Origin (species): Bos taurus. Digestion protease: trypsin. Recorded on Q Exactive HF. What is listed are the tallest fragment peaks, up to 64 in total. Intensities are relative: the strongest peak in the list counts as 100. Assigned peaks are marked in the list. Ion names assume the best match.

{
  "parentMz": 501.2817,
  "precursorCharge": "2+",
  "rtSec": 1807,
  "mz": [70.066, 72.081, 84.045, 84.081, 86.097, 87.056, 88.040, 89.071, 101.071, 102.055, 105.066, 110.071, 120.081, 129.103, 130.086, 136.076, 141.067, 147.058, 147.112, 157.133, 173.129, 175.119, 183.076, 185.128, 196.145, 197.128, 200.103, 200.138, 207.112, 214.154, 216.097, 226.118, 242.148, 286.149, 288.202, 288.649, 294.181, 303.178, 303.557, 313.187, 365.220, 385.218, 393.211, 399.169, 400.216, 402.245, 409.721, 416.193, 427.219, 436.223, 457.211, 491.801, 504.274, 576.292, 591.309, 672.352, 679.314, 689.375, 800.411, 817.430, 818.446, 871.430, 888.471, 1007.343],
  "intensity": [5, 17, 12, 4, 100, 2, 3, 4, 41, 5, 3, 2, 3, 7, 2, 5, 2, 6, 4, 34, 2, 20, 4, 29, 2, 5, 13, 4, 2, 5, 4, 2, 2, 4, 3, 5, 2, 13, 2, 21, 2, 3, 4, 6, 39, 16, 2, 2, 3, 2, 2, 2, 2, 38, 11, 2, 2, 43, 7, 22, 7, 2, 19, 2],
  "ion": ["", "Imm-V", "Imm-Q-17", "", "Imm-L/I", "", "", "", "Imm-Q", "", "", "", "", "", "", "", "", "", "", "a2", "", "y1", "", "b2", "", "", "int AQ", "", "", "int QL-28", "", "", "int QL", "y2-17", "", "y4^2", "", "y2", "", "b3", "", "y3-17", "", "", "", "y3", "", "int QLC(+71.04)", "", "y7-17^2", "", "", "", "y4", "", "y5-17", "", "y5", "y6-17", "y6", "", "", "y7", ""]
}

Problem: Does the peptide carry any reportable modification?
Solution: Reportable modification: yes; propionamide on C5.

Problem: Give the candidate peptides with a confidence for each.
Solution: IAQLC(+71.04)VQR, 99%